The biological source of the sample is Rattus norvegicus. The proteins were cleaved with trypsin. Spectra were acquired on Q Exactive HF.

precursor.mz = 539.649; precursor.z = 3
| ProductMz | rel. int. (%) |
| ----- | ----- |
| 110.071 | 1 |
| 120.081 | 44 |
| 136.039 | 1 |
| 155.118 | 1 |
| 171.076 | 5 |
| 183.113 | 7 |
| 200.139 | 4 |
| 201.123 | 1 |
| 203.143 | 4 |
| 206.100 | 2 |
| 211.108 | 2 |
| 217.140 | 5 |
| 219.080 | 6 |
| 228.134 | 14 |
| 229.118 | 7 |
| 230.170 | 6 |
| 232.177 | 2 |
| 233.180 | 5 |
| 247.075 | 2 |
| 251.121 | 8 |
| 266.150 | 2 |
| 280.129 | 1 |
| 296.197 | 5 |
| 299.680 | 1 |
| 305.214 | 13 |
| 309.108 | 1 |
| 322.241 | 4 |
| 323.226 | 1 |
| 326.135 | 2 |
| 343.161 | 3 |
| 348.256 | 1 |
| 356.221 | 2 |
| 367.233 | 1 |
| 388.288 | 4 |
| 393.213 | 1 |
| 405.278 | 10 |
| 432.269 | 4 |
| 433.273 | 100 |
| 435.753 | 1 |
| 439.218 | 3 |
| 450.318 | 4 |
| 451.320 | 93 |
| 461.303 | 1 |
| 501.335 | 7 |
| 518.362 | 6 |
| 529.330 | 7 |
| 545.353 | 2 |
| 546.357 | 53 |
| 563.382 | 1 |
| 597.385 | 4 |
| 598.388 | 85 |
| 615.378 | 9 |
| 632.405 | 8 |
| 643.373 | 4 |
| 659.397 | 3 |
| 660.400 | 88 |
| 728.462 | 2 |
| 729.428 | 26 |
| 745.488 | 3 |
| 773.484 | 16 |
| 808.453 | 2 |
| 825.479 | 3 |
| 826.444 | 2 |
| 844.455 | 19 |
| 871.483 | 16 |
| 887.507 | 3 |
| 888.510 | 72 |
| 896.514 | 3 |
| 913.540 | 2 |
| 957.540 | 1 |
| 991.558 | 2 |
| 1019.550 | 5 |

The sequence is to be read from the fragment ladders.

The uncharged mass of the precursor at m/z 539.649 (3+) is 1615.925 Da.

y series read C-terminus first; origin at water plus a proton (19.018):
y1 451.320: +432.302 = K(+304.21)
y2 598.388: +147.068 = F
y3 729.428: +131.040 = M
y4 844.455: +115.027 = D
y5 957.540: +113.085 = L/I
Delta mass, final y ion to intact peptide (MH+): 659.39 = a gap of unknown composition

Starting from a proton (1.007), the b series reads from the N-terminus:
b1 433.273: +432.266 = Q with the terminal +304.21
b2 546.357: +113.084 = L/I
b3 660.400: +114.043 = N
b4 773.484: +113.084 = L/I
b5 888.510: +115.026 = D
b6 1019.550: +131.040 = M
Beyond the last b ion, up to the whole peptide (MH+, less water): 579.37 = a gap, perhaps F + K(+304.21)

The peptide [TMTpro]-QLNLDMFK[TMTpro] is the match, with a theoretical mass of 1615.925 Da. Caveat: nothing in these steps tells L from I.

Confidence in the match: confident
Ions assigned: 120.081 [imm. F], 200.139 [int LN-CO], 201.123 [int LD-CO], 219.080 [int DM-CO], 228.134 [int LN], 229.118 [int LD], 247.075 [int DM], 305.214 [intact tag], 343.161 [int NLD], 405.278 [a1], 433.273 [b1], 451.320 [y1], 518.362 [a2], 529.330 [b2-NH3], 546.357 [b2], 598.388 [y2], 632.405 [a3], 643.373 [b3-NH3], 660.400 [b3], 729.428 [y3], 745.488 [a4], 773.484 [b4], 826.444 [y4-H2O], 844.455 [y4], 871.483 [b5-NH3], 888.510 [b5], 957.540 [y5], 991.558 [a6], 1019.550 [b6]